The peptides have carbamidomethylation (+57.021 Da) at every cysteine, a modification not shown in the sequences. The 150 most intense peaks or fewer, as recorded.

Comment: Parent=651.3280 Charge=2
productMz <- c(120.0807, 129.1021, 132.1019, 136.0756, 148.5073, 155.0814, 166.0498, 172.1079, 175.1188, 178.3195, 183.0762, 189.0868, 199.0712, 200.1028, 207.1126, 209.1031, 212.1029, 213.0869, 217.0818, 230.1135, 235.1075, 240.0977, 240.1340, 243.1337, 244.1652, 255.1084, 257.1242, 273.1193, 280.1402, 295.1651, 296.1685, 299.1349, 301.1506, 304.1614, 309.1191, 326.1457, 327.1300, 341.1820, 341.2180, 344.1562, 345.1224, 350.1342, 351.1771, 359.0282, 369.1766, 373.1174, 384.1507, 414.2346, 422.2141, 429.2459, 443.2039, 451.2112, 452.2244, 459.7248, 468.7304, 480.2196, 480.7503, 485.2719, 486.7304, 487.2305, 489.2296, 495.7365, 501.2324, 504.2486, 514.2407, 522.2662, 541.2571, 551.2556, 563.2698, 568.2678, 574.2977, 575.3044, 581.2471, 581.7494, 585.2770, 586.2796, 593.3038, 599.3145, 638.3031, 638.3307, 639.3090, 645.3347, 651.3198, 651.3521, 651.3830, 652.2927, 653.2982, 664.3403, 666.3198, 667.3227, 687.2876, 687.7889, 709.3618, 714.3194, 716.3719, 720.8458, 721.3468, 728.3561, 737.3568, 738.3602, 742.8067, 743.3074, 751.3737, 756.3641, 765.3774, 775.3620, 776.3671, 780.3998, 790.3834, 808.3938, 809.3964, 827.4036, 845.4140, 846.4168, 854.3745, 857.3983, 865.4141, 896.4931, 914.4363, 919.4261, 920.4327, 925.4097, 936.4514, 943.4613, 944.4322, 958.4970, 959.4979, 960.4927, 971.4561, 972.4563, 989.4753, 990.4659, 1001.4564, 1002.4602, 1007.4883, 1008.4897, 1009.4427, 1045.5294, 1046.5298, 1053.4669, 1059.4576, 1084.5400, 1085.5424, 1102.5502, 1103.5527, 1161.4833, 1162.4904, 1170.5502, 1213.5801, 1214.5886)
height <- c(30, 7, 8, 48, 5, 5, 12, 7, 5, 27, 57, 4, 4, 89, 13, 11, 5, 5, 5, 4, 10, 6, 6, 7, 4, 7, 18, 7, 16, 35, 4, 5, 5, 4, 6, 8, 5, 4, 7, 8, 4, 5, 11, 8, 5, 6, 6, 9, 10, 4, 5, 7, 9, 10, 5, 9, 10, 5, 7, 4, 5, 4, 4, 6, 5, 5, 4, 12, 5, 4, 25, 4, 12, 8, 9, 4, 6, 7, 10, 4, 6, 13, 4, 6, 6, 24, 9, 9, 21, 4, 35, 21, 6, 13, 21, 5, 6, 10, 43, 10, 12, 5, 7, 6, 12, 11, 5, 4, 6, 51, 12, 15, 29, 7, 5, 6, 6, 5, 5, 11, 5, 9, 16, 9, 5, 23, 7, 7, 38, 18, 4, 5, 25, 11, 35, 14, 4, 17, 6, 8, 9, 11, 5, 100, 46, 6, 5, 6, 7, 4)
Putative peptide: AQGSLEAAHAAYL (prob. 0.99)
Formula: C57H88N16O19 | Calculated monoisotopic mass: 1300.6412 Da | Error: +0.2 ppm | Share of listed intensity explained: 48% | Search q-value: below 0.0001
Fragment annotation: {"132.1019": "y1", "136.0756": "imm. Y", "172.1079": "a2", "183.0762": "b2-17", "200.1028": "b2", "209.1031": "int. AH", "240.0977": "b3-17", "243.1337": "int. LE", "255.1084": "int. QGS-18", "257.1242": "b3", "273.1193": "int. QGS", "280.1402": "int. AAH", "295.1651": "y2", "296.1685": "y2 13C", "326.1457": "b4-18", "327.1300": "b4-17", "344.1562": "b4", "351.1771": "int. AAHA", "443.2039": "int. HAAY", "459.7248": "b10-18^2+", "468.7304": "b10^2+", "495.7365": "b11-17^2+", "504.2486": "b11^2+", "568.2678": "b6-18", "574.2977": "y5", "575.3044": "y5 13C", "645.3347": "y6", "716.3719": "y7", "728.3561": "b8", "827.4036": "y8-18", "845.4140": "y8", "846.4168": "y8 13C", "865.4141": "b9", "919.4261": "b10-17", "920.4327": "b10-17 13C", "936.4514": "b10", "958.4970": "y9", "959.4979": "y9 13C", "960.4927": "y9 13C2", "989.4753": "b11-18", "990.4659": "b11-17", "1007.4883": "b11", "1008.4897": "b11 13C", "1045.5294": "y10", "1046.5298": "y10 13C", "1084.5400": "y11-18", "1085.5424": "y11-18 13C", "1102.5502": "y11", "1103.5527": "y11 13C", "1170.5502": "b12", "1213.5801": "y12-17", "1214.5886": "y12-17 13C"}
Another precursor seems to contribute: FSDTQPDCPEHWGGYR/3 at m/z 651.27, with y1 175.1188, b2 235.1075, b3 350.1342, y4 452.2244, y5 638.3031, y6 775.3620, y8 1001.4564, y9 1161.4833

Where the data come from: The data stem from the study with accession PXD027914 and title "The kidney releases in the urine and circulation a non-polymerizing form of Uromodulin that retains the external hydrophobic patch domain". The sample: organism: Homo sapiens; method: Orbitrap Fusion Lumos, trypsin digest, EThcD. Proteins were subjected to digestion with trypsin. The method of fragmentation was HCD.